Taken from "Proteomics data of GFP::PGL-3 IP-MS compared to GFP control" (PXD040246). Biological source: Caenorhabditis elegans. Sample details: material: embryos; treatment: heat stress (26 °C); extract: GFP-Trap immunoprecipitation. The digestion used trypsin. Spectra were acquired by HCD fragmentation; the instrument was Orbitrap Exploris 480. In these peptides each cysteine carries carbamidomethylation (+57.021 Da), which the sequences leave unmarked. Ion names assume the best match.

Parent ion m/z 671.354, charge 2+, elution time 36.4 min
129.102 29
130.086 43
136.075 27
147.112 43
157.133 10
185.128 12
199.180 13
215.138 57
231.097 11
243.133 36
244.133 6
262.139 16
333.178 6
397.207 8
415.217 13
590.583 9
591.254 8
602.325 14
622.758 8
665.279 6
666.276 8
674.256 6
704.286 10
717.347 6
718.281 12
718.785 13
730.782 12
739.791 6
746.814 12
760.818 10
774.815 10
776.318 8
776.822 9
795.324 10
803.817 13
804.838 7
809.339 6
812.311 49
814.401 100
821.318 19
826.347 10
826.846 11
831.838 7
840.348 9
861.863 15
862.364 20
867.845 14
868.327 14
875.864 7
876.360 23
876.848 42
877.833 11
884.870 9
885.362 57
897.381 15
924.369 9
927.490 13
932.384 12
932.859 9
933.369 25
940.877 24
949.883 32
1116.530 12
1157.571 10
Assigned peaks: y5 602.325 | y6 +D 717.347 | y7 +P 814.401 | y8 +L 927.490 | y10 +TE 1157.571 | b2 +LA 185.128 | b4 +TE 415.217 | b4-H2O 397.207 | a2 157.133
Best hit: LATELPDAELNR
Certainty: good, 90%
Molecular formula: C57H96N16O21; Share of listed intensity explained: 17%; Bond coverage: 5 of 11; Protein match: Cullin-5 (cul-5, Q23639); Location: 604-615; Species: Caenorhabditis elegans; Residues the ladder does not order: L1-A2, T3-E4, A8-R12